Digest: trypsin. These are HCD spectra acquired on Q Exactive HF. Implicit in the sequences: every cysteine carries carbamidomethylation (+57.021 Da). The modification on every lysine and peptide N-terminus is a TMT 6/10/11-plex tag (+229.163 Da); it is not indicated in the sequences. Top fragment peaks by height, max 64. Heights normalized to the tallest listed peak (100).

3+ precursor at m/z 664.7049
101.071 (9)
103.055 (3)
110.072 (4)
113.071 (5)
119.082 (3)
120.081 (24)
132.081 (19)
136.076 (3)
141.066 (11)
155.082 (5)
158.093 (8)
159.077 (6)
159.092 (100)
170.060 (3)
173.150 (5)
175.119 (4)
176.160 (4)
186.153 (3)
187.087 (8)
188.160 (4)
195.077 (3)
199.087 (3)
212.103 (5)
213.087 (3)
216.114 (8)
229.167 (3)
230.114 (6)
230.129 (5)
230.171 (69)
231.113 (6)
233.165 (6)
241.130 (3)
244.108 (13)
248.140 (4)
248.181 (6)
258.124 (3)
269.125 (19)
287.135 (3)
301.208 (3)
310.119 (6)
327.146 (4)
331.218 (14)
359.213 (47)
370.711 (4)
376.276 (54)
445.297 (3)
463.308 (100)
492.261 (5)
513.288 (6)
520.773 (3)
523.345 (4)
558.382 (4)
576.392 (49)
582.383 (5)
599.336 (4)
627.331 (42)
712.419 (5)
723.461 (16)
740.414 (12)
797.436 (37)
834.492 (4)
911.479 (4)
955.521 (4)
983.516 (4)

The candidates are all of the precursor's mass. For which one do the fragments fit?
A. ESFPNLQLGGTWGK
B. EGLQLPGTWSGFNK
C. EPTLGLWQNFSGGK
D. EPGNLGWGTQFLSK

D, peptide EPGNLGWGTQFLSK. Compare the matched b and y ions: 2 for A, 2 for B, 2 for C and 10 for D.

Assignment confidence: 0.99
Peaks accounted for: 159.092 (immonium W), 463.308 (y2), 230.171 (intact tag), 376.276 (y1), 576.392 (y3), 359.213 (b1), 627.331 (b4), 797.436 (b6), 120.081 (immonium F), 269.125 (PGN internal), 723.461 (y4), 331.218 (a1), 244.108 (GW internal), 740.414 (b5), 141.066 (GT-H2O internal), 101.071 (immonium Q), 216.114 (GW-CO internal), 230.114 (TQ internal), 159.077 (GT internal), 513.288 (b3), 212.103 (TQ-H2O internal), 155.082 (PG internal), 712.419 (a5), 834.492 (y5-NH3), 558.382 (y3-H2O), 983.516 (b7), 599.336 (a4), 955.521 (a7), 445.297 (y2-H2O), 287.135 (GTQ internal)